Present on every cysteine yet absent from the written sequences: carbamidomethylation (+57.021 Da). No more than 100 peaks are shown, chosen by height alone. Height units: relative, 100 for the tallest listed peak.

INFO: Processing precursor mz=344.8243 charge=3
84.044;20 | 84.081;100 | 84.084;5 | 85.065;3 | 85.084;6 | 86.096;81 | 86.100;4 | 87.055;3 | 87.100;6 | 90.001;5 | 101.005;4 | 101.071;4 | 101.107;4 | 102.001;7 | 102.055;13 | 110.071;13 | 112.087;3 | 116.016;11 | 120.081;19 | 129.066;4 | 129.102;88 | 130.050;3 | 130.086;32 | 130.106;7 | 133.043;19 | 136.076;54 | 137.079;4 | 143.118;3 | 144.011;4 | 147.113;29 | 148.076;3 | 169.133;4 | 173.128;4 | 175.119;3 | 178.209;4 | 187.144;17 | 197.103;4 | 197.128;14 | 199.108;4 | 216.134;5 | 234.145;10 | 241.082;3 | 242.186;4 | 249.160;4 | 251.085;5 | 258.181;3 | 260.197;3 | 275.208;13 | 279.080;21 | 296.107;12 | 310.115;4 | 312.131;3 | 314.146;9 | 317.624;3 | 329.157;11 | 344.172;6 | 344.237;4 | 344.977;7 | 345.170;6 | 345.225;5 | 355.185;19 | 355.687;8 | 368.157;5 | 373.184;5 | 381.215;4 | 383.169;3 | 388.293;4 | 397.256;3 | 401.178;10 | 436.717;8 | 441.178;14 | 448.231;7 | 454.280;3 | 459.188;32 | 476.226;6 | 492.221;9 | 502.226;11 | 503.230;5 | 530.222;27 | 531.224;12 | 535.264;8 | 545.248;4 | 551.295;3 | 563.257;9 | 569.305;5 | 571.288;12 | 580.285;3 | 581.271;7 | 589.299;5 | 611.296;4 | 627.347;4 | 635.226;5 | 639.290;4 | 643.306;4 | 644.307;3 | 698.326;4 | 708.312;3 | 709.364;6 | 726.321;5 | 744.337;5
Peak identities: 147.113 -> y1 +K, 234.145 -> y2 +S, 381.215 -> y3 +F, 709.364 -> y6 +GRD, 355.185 -> y6²⁺, 436.717 -> y7²⁺ +Y, 129.102 -> y1-H2O, 130.086 -> y1-NH3, 216.134 -> y2-H2O, 635.226 -> b5-NH3, 317.624 -> b5-H2O²⁺, 133.043 -> a1, 296.107 -> a2, 329.157 -> internal GRD, 476.226 -> internal GRDF, 492.221 -> internal YGRD, 84.081 -> imm K-NH3, 101.107 -> imm K, 112.087 -> imm R-NH3, 120.081 -> imm F, 136.076 -> imm Y, 85.084 -> imm K-NH3 13C, 130.106 -> y1-H2O 13C, 137.079 -> imm Y 13C, 355.687 -> y6²⁺ 13C
Putative peptide: CYGRDFSK, probability 99%
Calculated monoisotopic mass: 1031.4495 Da; Error: +1.6 ppm; Intensity explained: 45%; Order not fixed by the main ion series: G3-D5

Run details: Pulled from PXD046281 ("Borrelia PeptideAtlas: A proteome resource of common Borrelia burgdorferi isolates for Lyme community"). Origin (species): Borreliella burgdorferi. Sample details: run type: fraction series; strain: B31-5A4; extract: total proteome, high pH reversed-phase fractionation; fraction: fraction 11.